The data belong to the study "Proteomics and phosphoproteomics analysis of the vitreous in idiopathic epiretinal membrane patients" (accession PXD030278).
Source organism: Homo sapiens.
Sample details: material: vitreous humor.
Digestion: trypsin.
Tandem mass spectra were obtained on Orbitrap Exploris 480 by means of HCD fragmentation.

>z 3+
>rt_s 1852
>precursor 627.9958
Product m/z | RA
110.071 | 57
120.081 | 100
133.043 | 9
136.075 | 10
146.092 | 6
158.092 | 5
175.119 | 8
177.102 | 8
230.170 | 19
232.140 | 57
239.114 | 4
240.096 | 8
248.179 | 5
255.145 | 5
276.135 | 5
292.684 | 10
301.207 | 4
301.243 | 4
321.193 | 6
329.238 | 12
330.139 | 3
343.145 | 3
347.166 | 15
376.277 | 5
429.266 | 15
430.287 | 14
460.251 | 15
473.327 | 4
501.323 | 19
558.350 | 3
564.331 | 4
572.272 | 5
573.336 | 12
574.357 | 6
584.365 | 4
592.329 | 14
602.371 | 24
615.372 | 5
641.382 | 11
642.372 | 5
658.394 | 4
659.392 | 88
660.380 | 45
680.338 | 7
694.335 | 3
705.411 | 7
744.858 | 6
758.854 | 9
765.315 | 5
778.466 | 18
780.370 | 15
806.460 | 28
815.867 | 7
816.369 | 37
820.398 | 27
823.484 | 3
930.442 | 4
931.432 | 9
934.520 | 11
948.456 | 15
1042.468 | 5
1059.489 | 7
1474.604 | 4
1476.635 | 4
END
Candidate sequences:
- [TMT6plex]-VTATGFQQC[Carbamidomethyl]SLIDGR | secure
Mods: a TMT 6/10/11-plex tag on the N-terminus and carbamidomethylation on C9; Monoisotopic mass: 1880.9617 Da; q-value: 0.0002; Measured neutral mass: 1880.966 Da; Residues the ladder does not order: C9-S10
Assigned peaks: {"imm(F)": 120.08, "b5": 659.39, "y2": 232.14, "b6": 806.46, "y7": 820.40, "b4": 602.37, "b3": 501.32, "whole tag": 230.17, "a6": 778.47, "y4": 460.25, "y3": 347.17, "y8": 948.46, "b2": 430.29, "y5": 573.34, "b1": 329.24, "b7": 934.52, "b5-H2O": 641.38, "y8-NH3": 931.43, "imm(C(cam))": 133.04, "y1": 175.12, "y9-NH3": 1059.49, "y1-NH3": 158.09, "FQ internal": 276.14, "a1": 301.24, "b4-H2O": 584.37, "y8-H2O": 930.44, "a3": 473.33, "y3-NH3": 330.14}